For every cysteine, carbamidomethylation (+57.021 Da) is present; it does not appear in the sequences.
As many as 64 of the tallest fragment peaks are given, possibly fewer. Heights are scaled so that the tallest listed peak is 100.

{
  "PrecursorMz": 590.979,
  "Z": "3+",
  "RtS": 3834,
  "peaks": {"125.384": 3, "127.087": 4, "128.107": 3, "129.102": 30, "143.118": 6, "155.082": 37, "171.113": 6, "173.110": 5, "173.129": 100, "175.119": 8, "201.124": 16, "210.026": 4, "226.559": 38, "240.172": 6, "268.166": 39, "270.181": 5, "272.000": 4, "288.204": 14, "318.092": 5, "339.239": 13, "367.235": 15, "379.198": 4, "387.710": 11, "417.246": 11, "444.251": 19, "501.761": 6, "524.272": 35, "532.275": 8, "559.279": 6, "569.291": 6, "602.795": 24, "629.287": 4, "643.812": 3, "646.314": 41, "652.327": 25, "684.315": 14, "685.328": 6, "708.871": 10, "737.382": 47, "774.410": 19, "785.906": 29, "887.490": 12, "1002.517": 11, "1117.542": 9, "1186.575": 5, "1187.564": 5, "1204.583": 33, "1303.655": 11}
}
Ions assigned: y(1) +R at 175.119, y(2) +L at 288.204, y(3) +E at 417.246, y(4) +D at 532.275, y(5) +N at 646.314, y(6) +K at 774.410, y(6)^2+ at 387.710, y(7) +L at 887.490, y(7)^2+ at 444.251, y(8) +D at 1002.517, y(8)^2+ at 501.761, y(9) +D at 1117.542, y(9)^2+ at 559.279, y(10) +S at 1204.583, y(10)^2+ at 602.795, y(11) +V at 1303.655, y(11)^2+ at 652.327, y(12)^2+ +L at 708.871, y(13)^2+ +G at 737.382, y(14)^2+ +P at 785.906, y(14)^3+ at 524.272, b(2) +SI at 201.124, y(5)-17 at 629.287, y(6)-17^2+ at 379.198, y(10)-18 at 1186.575, y(10)-17 at 1187.564, y(11)-17^2+ at 643.812, a(2) at 173.129, a(3) at 270.181, int(PG-28) at 127.087, int(GL-28) at 143.118, int(PG) at 155.082, int(GL) at 171.113, int(IPG) at 268.166, int(SDD) at 318.092, int(PGLV) at 367.235, int(PGLVSD) at 569.291
Hits:
#1 SIPGLVSDDLKNDELR | firm
Modifications: none | Chemical formula: C75H127N21O28 | Intensity explained: 84% | Neutral mass: 1769.915 Da

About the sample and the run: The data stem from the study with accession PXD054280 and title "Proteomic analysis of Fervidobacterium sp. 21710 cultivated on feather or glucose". Sample conditions: organism: Fervidobacterium sp; strain: DSM 21710; genome: CP126500. Protease for the digest: trypsin. Measured on Orbitrap Exploris 480.